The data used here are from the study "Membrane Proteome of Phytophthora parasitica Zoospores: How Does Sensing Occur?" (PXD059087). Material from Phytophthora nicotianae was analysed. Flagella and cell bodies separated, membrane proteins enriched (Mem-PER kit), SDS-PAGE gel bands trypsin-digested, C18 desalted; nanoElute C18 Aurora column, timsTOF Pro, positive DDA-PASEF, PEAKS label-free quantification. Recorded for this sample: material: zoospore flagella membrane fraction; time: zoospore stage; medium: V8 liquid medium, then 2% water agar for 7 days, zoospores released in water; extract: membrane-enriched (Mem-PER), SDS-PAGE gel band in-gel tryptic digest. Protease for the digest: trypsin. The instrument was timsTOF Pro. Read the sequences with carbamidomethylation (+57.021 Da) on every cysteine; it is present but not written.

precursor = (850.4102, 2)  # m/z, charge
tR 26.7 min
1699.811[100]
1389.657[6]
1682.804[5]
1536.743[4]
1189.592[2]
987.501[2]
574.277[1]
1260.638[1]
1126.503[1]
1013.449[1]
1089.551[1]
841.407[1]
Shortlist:
#1 YFEATTHYLTYYK | almost certain, 99%
Modified residues: none | Molecular formula: C83H110N16O23 | Calculated monoisotopic mass: 1698.7930 Da | Mass error: +7.6 ppm | Bonds covered: 7 of 12 | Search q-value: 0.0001 | Neutral mass: 1698.806 Da | Order taken from the database: H7-Y8, T10-K13
Assigned peaks: y4 574.277; precursor-H2O(2+) 841.407; y7 987.501; b8 1013.449; b9 1126.503; y9 1189.592; y10 1260.638; y11 1389.657; y12 1536.743; precursor 1699.811